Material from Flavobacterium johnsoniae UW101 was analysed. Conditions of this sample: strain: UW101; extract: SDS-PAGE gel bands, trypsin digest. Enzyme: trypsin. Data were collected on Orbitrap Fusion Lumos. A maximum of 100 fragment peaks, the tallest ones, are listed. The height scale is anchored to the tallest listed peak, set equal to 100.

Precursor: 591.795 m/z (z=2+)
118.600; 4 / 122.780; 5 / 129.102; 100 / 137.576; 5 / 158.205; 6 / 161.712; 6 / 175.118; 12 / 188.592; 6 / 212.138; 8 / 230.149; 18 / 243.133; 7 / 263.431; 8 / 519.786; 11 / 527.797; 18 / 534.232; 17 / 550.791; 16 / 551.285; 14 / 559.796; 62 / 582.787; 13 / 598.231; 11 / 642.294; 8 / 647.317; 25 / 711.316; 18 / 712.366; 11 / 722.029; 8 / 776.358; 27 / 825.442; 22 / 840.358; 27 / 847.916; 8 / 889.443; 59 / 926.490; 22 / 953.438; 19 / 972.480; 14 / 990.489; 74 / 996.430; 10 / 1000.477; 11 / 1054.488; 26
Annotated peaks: 175.118 [y1 +R], 598.231 [y4 +M(+15.99)M(+15.99)E], 711.316 [y5 +L], 840.358 [y6 +E], 953.438 [y7 +I], 1054.488 [y8 +T], 230.149 [b2 +KT], 534.232 [y4-CH4SO], 647.317 [y5-CH4SO], 776.358 [y6-CH4SO], 889.443 [y7-CH4SO], 990.489 [y8-CH4SO], 212.138 [b2-H2O], 559.796 [p-CH4SO²⁺], 582.787 [p-H2O²⁺]
Proposed peptide: KTIELM(+15.99)M(+15.99)ER
Probability correct: 99%
Mods: oxidation on M6 and oxidation on M7 | Chemical formula: C48H87N13O17S2 | Theoretical neutral mass: 1181.5784 Da | Share of listed intensity explained: 56% | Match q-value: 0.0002 | Protein match: HAD-superfamily hydrolase, subfamily IA, variant 3 (Fjoh_0350, A5FN28) | Position in protein: 116-124 | Taxon: Flavobacterium johnsoniae